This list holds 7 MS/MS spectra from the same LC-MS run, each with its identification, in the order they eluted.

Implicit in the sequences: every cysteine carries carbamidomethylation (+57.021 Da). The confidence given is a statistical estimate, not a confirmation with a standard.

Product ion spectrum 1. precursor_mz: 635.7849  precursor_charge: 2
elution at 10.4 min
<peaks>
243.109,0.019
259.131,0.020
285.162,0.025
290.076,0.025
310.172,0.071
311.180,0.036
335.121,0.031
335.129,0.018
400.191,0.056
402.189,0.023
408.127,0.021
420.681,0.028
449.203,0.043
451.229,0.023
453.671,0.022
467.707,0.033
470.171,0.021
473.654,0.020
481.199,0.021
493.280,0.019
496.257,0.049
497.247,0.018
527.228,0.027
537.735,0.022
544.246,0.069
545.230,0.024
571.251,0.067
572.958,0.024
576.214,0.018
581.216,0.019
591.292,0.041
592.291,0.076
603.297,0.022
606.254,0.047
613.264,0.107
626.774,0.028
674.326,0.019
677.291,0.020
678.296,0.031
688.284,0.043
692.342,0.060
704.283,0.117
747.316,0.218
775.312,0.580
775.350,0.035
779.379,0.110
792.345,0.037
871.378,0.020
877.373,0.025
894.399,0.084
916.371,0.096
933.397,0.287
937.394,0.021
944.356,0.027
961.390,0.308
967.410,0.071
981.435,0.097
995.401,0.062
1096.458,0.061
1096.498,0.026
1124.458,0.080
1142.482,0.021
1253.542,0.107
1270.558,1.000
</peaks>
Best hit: RQDGSCAWYK
Posterior probability: 99%
Formula: C54H79N17O17S | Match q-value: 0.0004
Peak labels:
<peaks>
243.109,0.019 ?
259.131,0.020 ?
285.162,0.025 b2
290.076,0.025 ?
310.172,0.071 y2
311.180,0.036 ?
335.121,0.031 ?
335.129,0.018 ?
400.191,0.056 b3
402.189,0.023 ?
408.127,0.021 ?
420.681,0.028 ?
449.203,0.043 ?
451.229,0.023 ?
453.671,0.022 ?
467.707,0.033 ?
470.171,0.021 ?
473.654,0.020 ?
481.199,0.021 b8++
493.280,0.019 ?
496.257,0.049 y3
497.247,0.018 ?
527.228,0.027 b5-NH3
537.735,0.022 ?
544.246,0.069 b5
545.230,0.024 ?
571.251,0.067 ?
572.958,0.024 ?
576.214,0.018 ?
581.216,0.019 int(CAWY)
591.292,0.041 ?
592.291,0.076 ?
603.297,0.022 ?
606.254,0.047 ?
613.264,0.107 ?
626.774,0.028 prec-H2O++
674.326,0.019 ?
677.291,0.020 ?
678.296,0.031 ?
688.284,0.043 ?
692.342,0.060 ?
704.283,0.117 b6
747.316,0.218 a7
775.312,0.580 b7
775.350,0.035 ?
779.379,0.110 ?
792.345,0.037 ?
871.378,0.020 y7
877.373,0.025 ?
894.399,0.084 ?
916.371,0.096 ?
933.397,0.287 a8
937.394,0.021 ?
944.356,0.027 b8-NH3
961.390,0.308 b8
967.410,0.071 ?
981.435,0.097 ?
995.401,0.062 ?
1096.458,0.061 y9-H2O
1096.498,0.026 ?
1124.458,0.080 b9
1142.482,0.021 ?
1253.542,0.107 ?
1270.558,1.000 prec
</peaks>

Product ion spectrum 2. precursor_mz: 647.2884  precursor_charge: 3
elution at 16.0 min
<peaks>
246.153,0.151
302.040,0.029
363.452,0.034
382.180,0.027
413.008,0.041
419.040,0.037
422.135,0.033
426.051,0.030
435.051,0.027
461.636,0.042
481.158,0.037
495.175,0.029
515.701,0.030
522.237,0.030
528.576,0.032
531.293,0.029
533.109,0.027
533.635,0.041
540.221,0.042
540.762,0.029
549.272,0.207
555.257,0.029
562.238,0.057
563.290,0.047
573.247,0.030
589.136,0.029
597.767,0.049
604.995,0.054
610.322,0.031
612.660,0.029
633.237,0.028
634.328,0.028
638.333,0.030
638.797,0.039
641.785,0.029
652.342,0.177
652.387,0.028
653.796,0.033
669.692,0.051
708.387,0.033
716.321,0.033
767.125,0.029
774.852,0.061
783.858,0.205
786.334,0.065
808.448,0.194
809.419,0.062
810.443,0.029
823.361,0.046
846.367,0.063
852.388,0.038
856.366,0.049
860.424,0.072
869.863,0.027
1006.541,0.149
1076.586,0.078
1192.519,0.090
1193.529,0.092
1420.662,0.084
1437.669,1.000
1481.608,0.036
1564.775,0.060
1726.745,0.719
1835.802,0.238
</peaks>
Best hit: NVCEPQDSSDRPPPDAR
Posterior probability: 90%
Formula: C77H122N26O31S | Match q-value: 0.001
Peak labels:
<peaks>
246.153,0.151 y2
302.040,0.029 ?
363.452,0.034 ?
382.180,0.027 ?
413.008,0.041 ?
419.040,0.037 ?
422.135,0.033 ?
426.051,0.030 ?
435.051,0.027 ?
461.636,0.042 ?
481.158,0.037 ?
495.175,0.029 ?
515.701,0.030 ?
522.237,0.030 ?
528.576,0.032 ?
531.293,0.029 ?
533.109,0.027 ?
533.635,0.041 ?
540.221,0.042 ?
540.762,0.029 y10-NH3++
549.272,0.207 y10++
555.257,0.029 ?
562.238,0.057 ?
563.290,0.047 ?
573.247,0.030 ?
589.136,0.029 ?
597.767,0.049 ?
604.995,0.054 ?
610.322,0.031 ?
612.660,0.029 ?
633.237,0.028 ?
634.328,0.028 y6-H2O
638.333,0.030 ?
638.797,0.039 ?
641.785,0.029 ?
652.342,0.177 y6
652.387,0.028 ?
653.796,0.033 ?
669.692,0.051 ?
708.387,0.033 ?
716.321,0.033 ?
767.125,0.029 ?
774.852,0.061 y14-H2O++
783.858,0.205 y14++
786.334,0.065 ?
808.448,0.194 y7
809.419,0.062 ?
810.443,0.029 ?
823.361,0.046 ?
846.367,0.063 ?
852.388,0.038 ?
856.366,0.049 ?
860.424,0.072 ?
869.863,0.027 ?
1006.541,0.149 ?
1076.586,0.078 ?
1192.519,0.090 ?
1193.529,0.092 ?
1420.662,0.084 y13-NH3
1437.669,1.000 y13
1481.608,0.036 ?
1564.775,0.060 ?
1726.745,0.719 y15
1835.802,0.238 ?
</peaks>

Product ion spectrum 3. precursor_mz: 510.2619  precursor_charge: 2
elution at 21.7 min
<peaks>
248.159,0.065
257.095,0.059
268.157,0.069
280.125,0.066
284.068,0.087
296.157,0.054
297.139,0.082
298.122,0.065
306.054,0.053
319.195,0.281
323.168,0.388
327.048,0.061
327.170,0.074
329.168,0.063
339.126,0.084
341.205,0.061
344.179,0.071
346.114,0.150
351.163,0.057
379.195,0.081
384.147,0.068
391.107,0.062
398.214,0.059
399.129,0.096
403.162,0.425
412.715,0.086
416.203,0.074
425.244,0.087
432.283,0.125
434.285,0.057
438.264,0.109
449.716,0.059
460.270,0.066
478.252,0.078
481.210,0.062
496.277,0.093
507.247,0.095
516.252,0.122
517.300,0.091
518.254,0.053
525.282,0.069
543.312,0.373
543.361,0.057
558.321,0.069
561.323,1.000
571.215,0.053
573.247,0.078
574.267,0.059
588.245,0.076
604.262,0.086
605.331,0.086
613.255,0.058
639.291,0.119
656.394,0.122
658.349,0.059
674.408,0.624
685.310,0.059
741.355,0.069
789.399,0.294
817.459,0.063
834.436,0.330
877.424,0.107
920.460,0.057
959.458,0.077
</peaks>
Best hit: ANCIELATK
Posterior probability: 99%
Formula: C42H74N12O15S | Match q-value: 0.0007
Peak labels:
<peaks>
248.159,0.065 y2
257.095,0.059 ?
268.157,0.069 ?
280.125,0.066 ?
284.068,0.087 ?
296.157,0.054 ?
297.139,0.082 ?
298.122,0.065 ?
306.054,0.053 ?
319.195,0.281 y3
323.168,0.388 ?
327.048,0.061 ?
327.170,0.074 ?
329.168,0.063 ?
339.126,0.084 ?
341.205,0.061 ?
344.179,0.071 ?
346.114,0.150 b3
351.163,0.057 ?
379.195,0.081 ?
384.147,0.068 ?
391.107,0.062 ?
398.214,0.059 ?
399.129,0.096 ?
403.162,0.425 int(CIE)
412.715,0.086 ?
416.203,0.074 ?
425.244,0.087 ?
432.283,0.125 y4
434.285,0.057 ?
438.264,0.109 ?
449.716,0.059 ?
460.270,0.066 ?
478.252,0.078 ?
481.210,0.062 ?
496.277,0.093 ?
507.247,0.095 ?
516.252,0.122 ?
517.300,0.091 ?
518.254,0.053 ?
525.282,0.069 ?
543.312,0.373 y5-H2O
543.361,0.057 ?
558.321,0.069 ?
561.323,1.000 y5
571.215,0.053 b5-NH3
573.247,0.078 ?
574.267,0.059 ?
588.245,0.076 b5
604.262,0.086 ?
605.331,0.086 ?
613.255,0.058 ?
639.291,0.119 ?
656.394,0.122 y6-H2O
658.349,0.059 ?
674.408,0.624 y6
685.310,0.059 ?
741.355,0.069 ?
789.399,0.294 ?
817.459,0.063 ?
834.436,0.330 y7
877.424,0.107 ?
920.460,0.057 ?
959.458,0.077 ?
</peaks>

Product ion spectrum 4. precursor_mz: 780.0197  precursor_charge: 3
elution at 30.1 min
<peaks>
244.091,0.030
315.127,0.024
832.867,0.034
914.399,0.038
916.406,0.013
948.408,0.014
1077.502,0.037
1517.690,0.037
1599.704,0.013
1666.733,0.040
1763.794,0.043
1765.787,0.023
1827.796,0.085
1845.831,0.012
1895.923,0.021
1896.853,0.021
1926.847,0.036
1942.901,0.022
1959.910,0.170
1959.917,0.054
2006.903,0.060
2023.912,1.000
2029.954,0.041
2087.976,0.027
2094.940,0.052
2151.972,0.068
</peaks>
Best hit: DAGAPVYM(+15.99)YEFQHRPEM(+15.99)HK
Posterior probability: 90%
Formula: C103H148N28O31S2 | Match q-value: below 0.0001
Peak labels:
<peaks>
244.091,0.030 b3
315.127,0.024 b4
832.867,0.034 y12++
914.399,0.038 y13++
916.406,0.013 ?
948.408,0.014 ?
1077.502,0.037 ?
1517.690,0.037 y11
1599.704,0.013 ?
1666.733,0.040 ?
1763.794,0.043 y13-CH4SO
1765.787,0.023 ?
1827.796,0.085 y13
1845.831,0.012 ?
1895.923,0.021 ?
1896.853,0.021 ?
1926.847,0.036 y14
1942.901,0.022 ?
1959.910,0.170 y15-CH4SO
1959.917,0.054 ?
2006.903,0.060 y15-NH3
2023.912,1.000 y15
2029.954,0.041 ?
2087.976,0.027 y17-CH4SO
2094.940,0.052 y16
2151.972,0.068 y17
</peaks>

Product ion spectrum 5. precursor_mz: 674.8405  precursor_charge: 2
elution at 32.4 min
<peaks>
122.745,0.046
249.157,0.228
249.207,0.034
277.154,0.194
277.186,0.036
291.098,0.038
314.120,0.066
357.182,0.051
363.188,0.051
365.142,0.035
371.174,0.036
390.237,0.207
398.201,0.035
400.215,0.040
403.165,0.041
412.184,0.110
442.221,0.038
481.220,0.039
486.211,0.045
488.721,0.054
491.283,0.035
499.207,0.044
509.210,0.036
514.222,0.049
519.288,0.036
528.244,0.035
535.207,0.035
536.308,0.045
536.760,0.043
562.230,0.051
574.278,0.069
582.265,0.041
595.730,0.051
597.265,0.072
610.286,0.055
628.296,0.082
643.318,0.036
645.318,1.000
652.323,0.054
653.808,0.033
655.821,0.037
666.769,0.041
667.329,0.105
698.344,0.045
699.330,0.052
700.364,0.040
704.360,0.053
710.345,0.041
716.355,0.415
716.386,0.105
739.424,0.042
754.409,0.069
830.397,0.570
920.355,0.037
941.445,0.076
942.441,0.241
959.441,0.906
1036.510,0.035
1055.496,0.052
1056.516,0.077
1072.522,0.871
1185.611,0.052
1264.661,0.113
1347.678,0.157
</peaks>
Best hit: YLIENAPNAESK
Posterior probability: 99%
Formula: C59H93N15O21 | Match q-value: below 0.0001
Peak labels:
<peaks>
122.745,0.046 ?
249.157,0.228 a2
249.207,0.034 ?
277.154,0.194 b2
277.186,0.036 ?
291.098,0.038 ?
314.120,0.066 ?
357.182,0.051 ?
363.188,0.051 y3
365.142,0.035 ?
371.174,0.036 ?
390.237,0.207 b3
398.201,0.035 ?
400.215,0.040 ?
403.165,0.041 ?
412.184,0.110 int(ENAP)
442.221,0.038 ?
481.220,0.039 ?
486.211,0.045 ?
488.721,0.054 ?
491.283,0.035 ?
499.207,0.044 ?
509.210,0.036 ?
514.222,0.049 ?
519.288,0.036 ?
528.244,0.035 ?
535.207,0.035 ?
536.308,0.045 ?
536.760,0.043 y10++
562.230,0.051 ?
574.278,0.069 ?
582.265,0.041 ?
595.730,0.051 ?
597.265,0.072 ?
610.286,0.055 ?
628.296,0.082 y6-NH3
643.318,0.036 ?
645.318,1.000 y6
652.323,0.054 ?
653.808,0.033 ?
655.821,0.037 ?
666.769,0.041 ?
667.329,0.105 ?
698.344,0.045 y7-H2O
699.330,0.052 y7-NH3
700.364,0.040 ?
704.360,0.053 b6
710.345,0.041 ?
716.355,0.415 y7
716.386,0.105 ?
739.424,0.042 ?
754.409,0.069 ?
830.397,0.570 y8
920.355,0.037 ?
941.445,0.076 ?
942.441,0.241 ?
959.441,0.906 y9
1036.510,0.035 ?
1055.496,0.052 y10-NH3
1056.516,0.077 ?
1072.522,0.871 y10
1185.611,0.052 y11
1264.661,0.113 ?
1347.678,0.157 ?
</peaks>

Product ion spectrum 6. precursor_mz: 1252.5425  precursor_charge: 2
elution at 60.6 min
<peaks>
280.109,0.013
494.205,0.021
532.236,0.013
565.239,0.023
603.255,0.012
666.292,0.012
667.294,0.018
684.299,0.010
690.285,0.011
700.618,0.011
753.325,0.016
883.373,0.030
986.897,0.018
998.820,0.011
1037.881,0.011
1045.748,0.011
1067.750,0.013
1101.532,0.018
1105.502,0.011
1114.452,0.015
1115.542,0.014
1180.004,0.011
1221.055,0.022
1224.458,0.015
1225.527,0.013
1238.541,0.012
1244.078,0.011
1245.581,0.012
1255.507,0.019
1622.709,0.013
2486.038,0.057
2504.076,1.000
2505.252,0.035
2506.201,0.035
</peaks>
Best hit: FM(+15.99)AQATSEGSSEYYEDM(+15.99)ATLLK
Posterior probability: 90%
Formula: C107H162N24O41S2 | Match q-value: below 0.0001
Peak labels:
<peaks>
280.109,0.013 ?
494.205,0.021 b4
532.236,0.013 ?
565.239,0.023 b5
603.255,0.012 ?
666.292,0.012 b6
667.294,0.018 ?
684.299,0.010 ?
690.285,0.011 ?
700.618,0.011 ?
753.325,0.016 b7
883.373,0.030 ?
986.897,0.018 ?
998.820,0.011 ?
1037.881,0.011 ?
1045.748,0.011 ?
1067.750,0.013 ?
1101.532,0.018 ?
1105.502,0.011 y20++
1114.452,0.015 ?
1115.542,0.014 ?
1180.004,0.011 ?
1221.055,0.022 ?
1224.458,0.015 ?
1225.527,0.013 ?
1238.541,0.012 ?
1244.078,0.011 ?
1245.581,0.012 y10-NH3
1255.507,0.019 ?
1622.709,0.013 y14
2486.038,0.057 ?
2504.076,1.000 prec
2505.252,0.035 ?
2506.201,0.035 ?
</peaks>

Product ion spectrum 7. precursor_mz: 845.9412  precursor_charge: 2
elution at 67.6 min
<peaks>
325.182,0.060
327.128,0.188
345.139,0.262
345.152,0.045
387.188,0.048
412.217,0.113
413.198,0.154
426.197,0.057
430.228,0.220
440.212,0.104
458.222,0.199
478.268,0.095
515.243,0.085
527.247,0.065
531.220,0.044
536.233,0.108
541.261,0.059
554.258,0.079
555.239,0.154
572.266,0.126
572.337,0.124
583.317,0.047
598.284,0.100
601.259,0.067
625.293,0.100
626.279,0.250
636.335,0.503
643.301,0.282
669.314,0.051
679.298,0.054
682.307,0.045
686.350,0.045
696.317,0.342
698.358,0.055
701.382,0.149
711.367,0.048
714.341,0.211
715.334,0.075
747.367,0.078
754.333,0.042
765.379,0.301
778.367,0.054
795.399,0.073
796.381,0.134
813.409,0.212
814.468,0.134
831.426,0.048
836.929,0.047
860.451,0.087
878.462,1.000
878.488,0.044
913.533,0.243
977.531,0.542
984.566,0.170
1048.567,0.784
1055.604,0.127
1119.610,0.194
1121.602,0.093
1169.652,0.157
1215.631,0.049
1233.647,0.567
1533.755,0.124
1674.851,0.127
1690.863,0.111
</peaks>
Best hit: GATDINAAVLEGTAM(+15.99)LK
Posterior probability: 99%
Formula: C71H123N19O26S | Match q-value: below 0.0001
Peak labels:
<peaks>
325.182,0.060 ?
327.128,0.188 b4-H2O
345.139,0.262 b4
345.152,0.045 ?
387.188,0.048 ?
412.217,0.113 ?
413.198,0.154 ?
426.197,0.057 ?
430.228,0.220 a5
440.212,0.104 b5-H2O
458.222,0.199 b5
478.268,0.095 y4
515.243,0.085 ?
527.247,0.065 ?
531.220,0.044 ?
536.233,0.108 ?
541.261,0.059 ?
554.258,0.079 b6-H2O
555.239,0.154 b6-NH3
572.266,0.126 b6
572.337,0.124 y6-CH4SO
583.317,0.047 ?
598.284,0.100 ?
601.259,0.067 ?
625.293,0.100 b7-H2O
626.279,0.250 b7-NH3
636.335,0.503 y6
643.301,0.282 b7
669.314,0.051 ?
679.298,0.054 ?
682.307,0.045 ?
686.350,0.045 ?
696.317,0.342 ?
698.358,0.055 ?
701.382,0.149 y7-CH4SO
711.367,0.048 ?
714.341,0.211 b8
715.334,0.075 ?
747.367,0.078 y7-H2O
754.333,0.042 ?
765.379,0.301 y7
778.367,0.054 ?
795.399,0.073 b9-H2O
796.381,0.134 b9-NH3
813.409,0.212 b9
814.468,0.134 y8-CH4SO
831.426,0.048 ?
836.929,0.047 prec-H2O++
860.451,0.087 y8-H2O
878.462,1.000 y8
878.488,0.044 ?
913.533,0.243 y9-CH4SO
977.531,0.542 y9
984.566,0.170 y10-CH4SO
1048.567,0.784 y10
1055.604,0.127 y11-CH4SO
1119.610,0.194 y11
1121.602,0.093 ?
1169.652,0.157 y12-CH4SO
1215.631,0.049 y12-H2O
1233.647,0.567 y12
1533.755,0.124 ?
1674.851,0.127 ?
1690.863,0.111 prec
</peaks>

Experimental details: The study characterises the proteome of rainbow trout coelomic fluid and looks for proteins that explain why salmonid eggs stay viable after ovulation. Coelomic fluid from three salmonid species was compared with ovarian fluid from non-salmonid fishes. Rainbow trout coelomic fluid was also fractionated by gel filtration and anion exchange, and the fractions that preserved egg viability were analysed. Proteins were digested with trypsin. Note that the instrument was timsTOF Pro.